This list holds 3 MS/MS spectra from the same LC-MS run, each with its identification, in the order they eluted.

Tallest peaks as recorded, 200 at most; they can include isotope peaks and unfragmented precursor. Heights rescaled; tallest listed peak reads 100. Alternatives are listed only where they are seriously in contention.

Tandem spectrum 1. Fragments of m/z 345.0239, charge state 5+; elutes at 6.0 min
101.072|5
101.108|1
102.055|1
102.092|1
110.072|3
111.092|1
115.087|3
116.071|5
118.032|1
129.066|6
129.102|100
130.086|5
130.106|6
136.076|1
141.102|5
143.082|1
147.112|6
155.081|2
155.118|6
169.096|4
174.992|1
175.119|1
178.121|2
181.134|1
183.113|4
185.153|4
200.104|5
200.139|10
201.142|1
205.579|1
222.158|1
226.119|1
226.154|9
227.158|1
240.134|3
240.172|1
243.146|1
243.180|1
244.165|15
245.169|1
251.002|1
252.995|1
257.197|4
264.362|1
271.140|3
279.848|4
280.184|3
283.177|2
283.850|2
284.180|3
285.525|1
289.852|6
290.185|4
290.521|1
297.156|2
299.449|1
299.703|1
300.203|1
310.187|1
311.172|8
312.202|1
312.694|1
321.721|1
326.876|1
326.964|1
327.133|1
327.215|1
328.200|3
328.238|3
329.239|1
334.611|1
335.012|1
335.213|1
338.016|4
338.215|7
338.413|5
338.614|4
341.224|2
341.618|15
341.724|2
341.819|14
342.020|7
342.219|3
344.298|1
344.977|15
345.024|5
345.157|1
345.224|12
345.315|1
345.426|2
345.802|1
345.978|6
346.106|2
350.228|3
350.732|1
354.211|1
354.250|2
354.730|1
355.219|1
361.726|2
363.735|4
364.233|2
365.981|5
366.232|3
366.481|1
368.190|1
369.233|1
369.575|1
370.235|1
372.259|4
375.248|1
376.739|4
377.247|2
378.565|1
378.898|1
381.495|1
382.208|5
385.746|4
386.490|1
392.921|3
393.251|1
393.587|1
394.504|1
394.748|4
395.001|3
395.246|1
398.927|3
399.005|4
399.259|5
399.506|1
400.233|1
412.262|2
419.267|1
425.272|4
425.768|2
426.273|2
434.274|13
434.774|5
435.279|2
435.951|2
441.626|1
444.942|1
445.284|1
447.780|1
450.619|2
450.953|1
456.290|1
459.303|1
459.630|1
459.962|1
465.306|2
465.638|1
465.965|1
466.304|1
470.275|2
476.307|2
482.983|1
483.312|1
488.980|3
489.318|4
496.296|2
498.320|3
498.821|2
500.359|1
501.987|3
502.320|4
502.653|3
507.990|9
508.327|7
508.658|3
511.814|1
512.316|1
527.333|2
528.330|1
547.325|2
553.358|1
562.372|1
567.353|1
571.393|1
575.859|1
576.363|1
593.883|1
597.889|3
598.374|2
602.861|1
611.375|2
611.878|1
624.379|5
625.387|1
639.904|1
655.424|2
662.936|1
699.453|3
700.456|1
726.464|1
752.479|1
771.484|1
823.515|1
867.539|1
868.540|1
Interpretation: KAGAAKAKKPAGAAKKPK (very strong)
Precursor mass error: -0.3 ppm
Bonds covered: 16 of 17
Observed mass: 1720.083 Da
Identified fragments: 101.108 = a1 | 129.102 = y1-H2O | 130.086 = y1-NH3 | 130.106 = y1-H2O isotope | 147.112 = y1 | 178.121 = y3-NH3^2+ | 183.113 = b2-NH3 | 200.104 = int. AGA | 200.139 = b2 | 201.142 = b2 isotope | 226.119 = int. PAG | 226.154 = y2-H2O | 227.158 = y2-H2O isotope | 240.134 = b3-NH3 | 244.165 = y2 | 245.169 = y2 isotope | 271.140 = int. AGAA | 285.525 = b9^3+ | 289.852 = y9^3+ | 290.185 = y9^3+ isotope | 290.521 = y9^3+ 2nd isotope | 297.156 = int. PAGA | 300.203 = a4 | 310.187 = b4-H2O | 311.172 = b4-NH3 | 321.721 = y6^2+ | 328.200 = b4 | 341.618 = parent-NH3^5+ | 341.819 = parent-NH3^5+ isotope | 342.020 = parent-NH3^5+ 2nd isotope | 342.219 = parent-NH3^5+ 3rd isotope | 345.024 = parent^5+ | 350.228 = y7^2+ | 350.732 = y7^2+ isotope | 354.211 = int. KPAG | 354.250 = y3-H2O | 354.730 = b8-H2O^2+ | 355.219 = b8-NH3^2+ | 363.735 = b8^2+ | 368.190 = int. PAGAA | 372.259 = y3 | 375.248 = y11^3+ | 382.208 = b5-NH3 | 385.746 = y8^2+ | 398.927 = y12^3+ | 419.267 = b9-NH3^2+ | 425.768 = y9-NH3^2+ | 434.274 = y9^2+ | 434.774 = y9^2+ isotope | 435.279 = y9^2+ 2nd isotope | 441.626 = y13^3+ | 450.619 = b15^3+ | 450.953 = b15^3+ isotope | 465.306 = y14^3+ | 465.638 = y14^3+ isotope | 476.307 = b10^2+ | 488.980 = y15^3+ | 489.318 = y15^3+ isotope | 498.320 = y10^2+ | 498.821 = y10^2+ isotope | 500.359 = y4 | 507.990 = y16^3+ | 508.327 = y16^3+ isotope | 508.658 = y16^3+ 2nd isotope | 527.333 = b6 | 562.372 = y11^2+ | 571.393 = y5 | 575.859 = b13^2+ | 597.889 = y12^2+ | 598.374 = b7 | 602.861 = b14-NH3^2+ | 611.375 = b14^2+ | 611.878 = b14^2+ isotope | 699.453 = y7 | 700.456 = y7 isotope | 726.464 = b8 | 867.539 = y9 | 868.540 = y9 isotope

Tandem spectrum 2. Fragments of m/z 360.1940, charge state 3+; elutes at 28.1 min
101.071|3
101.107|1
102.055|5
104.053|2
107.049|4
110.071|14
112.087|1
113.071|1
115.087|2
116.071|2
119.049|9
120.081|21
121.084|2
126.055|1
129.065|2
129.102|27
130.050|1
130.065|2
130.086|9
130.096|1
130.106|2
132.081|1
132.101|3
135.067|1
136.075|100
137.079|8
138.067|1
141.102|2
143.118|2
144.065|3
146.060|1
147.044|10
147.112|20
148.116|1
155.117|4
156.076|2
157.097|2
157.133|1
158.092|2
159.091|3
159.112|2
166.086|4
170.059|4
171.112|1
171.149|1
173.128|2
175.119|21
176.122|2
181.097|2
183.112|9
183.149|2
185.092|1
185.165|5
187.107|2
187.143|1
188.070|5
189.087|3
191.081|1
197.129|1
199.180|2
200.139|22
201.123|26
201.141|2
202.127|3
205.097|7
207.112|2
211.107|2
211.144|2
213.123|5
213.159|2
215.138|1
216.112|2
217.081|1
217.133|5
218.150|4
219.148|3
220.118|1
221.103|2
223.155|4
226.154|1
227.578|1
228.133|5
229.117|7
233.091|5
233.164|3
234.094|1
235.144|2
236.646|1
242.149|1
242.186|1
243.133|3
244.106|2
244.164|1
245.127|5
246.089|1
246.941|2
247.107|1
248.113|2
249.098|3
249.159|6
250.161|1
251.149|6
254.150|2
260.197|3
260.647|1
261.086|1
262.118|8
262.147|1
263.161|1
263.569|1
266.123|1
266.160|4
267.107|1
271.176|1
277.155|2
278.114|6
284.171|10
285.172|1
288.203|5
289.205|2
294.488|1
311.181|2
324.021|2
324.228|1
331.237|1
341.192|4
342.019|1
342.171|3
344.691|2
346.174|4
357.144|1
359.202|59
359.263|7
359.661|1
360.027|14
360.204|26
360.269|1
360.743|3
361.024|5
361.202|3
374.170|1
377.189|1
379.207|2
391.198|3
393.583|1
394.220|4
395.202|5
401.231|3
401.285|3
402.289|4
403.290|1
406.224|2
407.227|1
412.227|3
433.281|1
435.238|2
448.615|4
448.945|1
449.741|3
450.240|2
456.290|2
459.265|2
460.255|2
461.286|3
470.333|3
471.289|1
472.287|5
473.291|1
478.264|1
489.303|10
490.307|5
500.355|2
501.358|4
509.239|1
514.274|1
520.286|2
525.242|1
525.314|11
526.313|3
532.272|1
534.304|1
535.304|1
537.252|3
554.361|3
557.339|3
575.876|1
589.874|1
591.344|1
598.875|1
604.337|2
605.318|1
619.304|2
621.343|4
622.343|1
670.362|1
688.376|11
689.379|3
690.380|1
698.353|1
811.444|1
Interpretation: YNLYLQHK (very strong)
Precursor mass error: -0.5 ppm
Bonds covered: 6 of 7
Observed mass: 1077.560 Da
Identified fragments: 101.071 = imm(Q) | 101.107 = imm(K) | 110.071 = imm(H) | 129.102 = y1-H2O | 130.086 = y1-NH3 | 136.075 = imm(Y) | 137.079 = imm(Y) isotope | 147.112 = y1 | 148.116 = y1 isotope | 261.086 = b2-NH3 | 263.161 = y4^2+ | 266.160 = y2-H2O | 278.114 = b2 | 284.171 = y2 | 285.172 = y2 isotope | 344.691 = y5^2+ | 374.170 = b3-NH3 | 379.207 = int. LQH | 391.198 = b3 | 394.220 = y3-H2O | 395.202 = y3-NH3 | 401.231 = y6^2+ | 412.227 = y3 | 449.741 = y7-NH3^2+ | 450.240 = y7-NH3^2+ isotope | 525.314 = y4 | 526.313 = y4 isotope | 688.376 = y5 | 689.379 = y5 isotope | 690.380 = y5 2nd isotope

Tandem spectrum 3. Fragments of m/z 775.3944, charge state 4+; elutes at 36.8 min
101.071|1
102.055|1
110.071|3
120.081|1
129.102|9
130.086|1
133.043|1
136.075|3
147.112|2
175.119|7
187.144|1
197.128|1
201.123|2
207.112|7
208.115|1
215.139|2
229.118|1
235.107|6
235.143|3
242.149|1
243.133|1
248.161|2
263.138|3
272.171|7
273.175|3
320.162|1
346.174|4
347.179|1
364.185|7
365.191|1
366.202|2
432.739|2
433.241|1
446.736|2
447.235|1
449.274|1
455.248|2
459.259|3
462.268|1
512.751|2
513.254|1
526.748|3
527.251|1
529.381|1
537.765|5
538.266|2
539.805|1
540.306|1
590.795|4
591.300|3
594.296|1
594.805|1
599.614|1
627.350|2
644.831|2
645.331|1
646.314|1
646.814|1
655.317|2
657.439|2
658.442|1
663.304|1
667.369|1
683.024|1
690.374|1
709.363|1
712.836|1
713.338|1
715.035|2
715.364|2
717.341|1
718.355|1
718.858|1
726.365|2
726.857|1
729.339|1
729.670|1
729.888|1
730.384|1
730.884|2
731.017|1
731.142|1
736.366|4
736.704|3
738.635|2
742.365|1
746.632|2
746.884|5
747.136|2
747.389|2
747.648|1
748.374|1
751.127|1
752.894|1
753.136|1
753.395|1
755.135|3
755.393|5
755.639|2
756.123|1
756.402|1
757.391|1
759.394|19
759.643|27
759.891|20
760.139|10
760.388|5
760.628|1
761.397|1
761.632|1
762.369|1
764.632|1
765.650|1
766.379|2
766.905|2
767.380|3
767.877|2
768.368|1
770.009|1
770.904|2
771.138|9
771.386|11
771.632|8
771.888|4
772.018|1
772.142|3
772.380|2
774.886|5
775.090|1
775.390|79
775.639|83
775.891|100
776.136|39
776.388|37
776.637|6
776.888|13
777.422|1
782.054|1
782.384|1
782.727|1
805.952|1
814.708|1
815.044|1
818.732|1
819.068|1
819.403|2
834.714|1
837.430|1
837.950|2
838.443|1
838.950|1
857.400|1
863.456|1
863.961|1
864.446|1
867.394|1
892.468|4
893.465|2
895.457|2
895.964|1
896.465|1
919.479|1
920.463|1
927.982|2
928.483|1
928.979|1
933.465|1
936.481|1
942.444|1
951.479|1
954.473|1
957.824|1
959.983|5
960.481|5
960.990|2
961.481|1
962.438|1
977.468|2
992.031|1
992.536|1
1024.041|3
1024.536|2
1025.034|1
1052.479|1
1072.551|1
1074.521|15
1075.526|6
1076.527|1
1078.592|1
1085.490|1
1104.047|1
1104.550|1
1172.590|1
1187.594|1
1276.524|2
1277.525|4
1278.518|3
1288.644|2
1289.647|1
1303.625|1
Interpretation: DLLREQHC[+57.0215]KEDSERLM[+15.9949]EQQGALLKR (very strong)
Precursor mass error: +2.8 ppm
Bonds covered: 15 of 24
Observed mass: 3097.548 Da
Identified fragments: 101.071 = imm(Q) | 102.055 = imm(E) | 110.071 = imm(H) | 133.043 = imm(C(cam)) | 175.119 = y1 | 201.123 = a2 | 229.118 = b2 | 242.149 = int. GAL | 446.736 = b7^2+ | 447.235 = b7^2+ isotope | 526.748 = b8^2+ | 527.251 = b8^2+ isotope | 529.381 = y4 | 590.795 = b9^2+ | 591.300 = b9^2+ isotope | 599.614 = b14^3+ | 627.350 = b5 | 646.314 = b10-H2O^2+ | 646.814 = b10-H2O^2+ isotope | 655.317 = b10^2+ | 657.439 = y6 | 658.442 = y6 isotope | 683.024 = y17^3+ | 712.836 = b11^2+ | 713.338 = b11^2+ isotope | 729.339 = b17^3+ | 729.670 = b17^3+ isotope | 736.366 = y18^3+ | 736.704 = y18^3+ isotope | 746.632 = y24^4+ | 746.884 = y24^4+ isotope | 747.136 = y24^4+ 2nd isotope | 747.389 = y24^4+ 3rd isotope | 755.393 = b6 | 756.402 = b6 isotope | 759.394 = parent-CH4SO^4+ | 759.643 = parent-CH4SO^4+ isotope | 759.891 = parent-CH4SO^4+ 2nd isotope | 760.139 = parent-CH4SO^4+ 3rd isotope | 770.904 = parent-H2O^4+ | 771.138 = parent-NH3^4+ | 771.386 = parent-NH3^4+ isotope | 771.632 = parent-NH3^4+ 2nd isotope | 771.888 = parent-NH3^4+ 3rd isotope | 772.018 = b18^3+ | 775.390 = parent^4+ | 775.639 = parent^4+ isotope | 775.891 = parent^4+ 2nd isotope | 776.136 = parent^4+ 3rd isotope | 782.054 = y19^3+ | 805.952 = y14-CH4SO^2+ | 814.708 = b19^3+ | 815.044 = b19^3+ isotope | 837.950 = y14^2+ | 857.400 = b21^3+ | 892.468 = b7 | 893.465 = b7 isotope | 895.457 = y15^2+ | 895.964 = y15^2+ isotope | 896.465 = y15^2+ 2nd isotope | 927.982 = y16-CH4SO^2+ | 928.483 = y16-CH4SO^2+ isotope | 928.979 = y16-CH4SO^2+ 2nd isotope | 951.479 = y16-NH3^2+ | 959.983 = y16^2+ | 960.481 = y16^2+ isotope | 960.990 = y16^2+ 2nd isotope | 992.031 = y17-CH4SO^2+ | 992.536 = y17-CH4SO^2+ isotope | 1024.041 = y17^2+ | 1024.536 = y17^2+ isotope | 1025.034 = y17^2+ 2nd isotope | 1052.479 = b8 | 1104.047 = y18^2+ | 1104.550 = y18^2+ isotope | 1172.590 = y19^2+

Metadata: Species: Homo sapiens. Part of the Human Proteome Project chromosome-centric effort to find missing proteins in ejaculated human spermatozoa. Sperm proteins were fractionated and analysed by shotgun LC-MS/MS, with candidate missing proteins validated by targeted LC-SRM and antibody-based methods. Sample conditions: material: ejaculated spermatozoa. Proteolytic enzyme: trypsin. Fragmentation was carried out by HCD.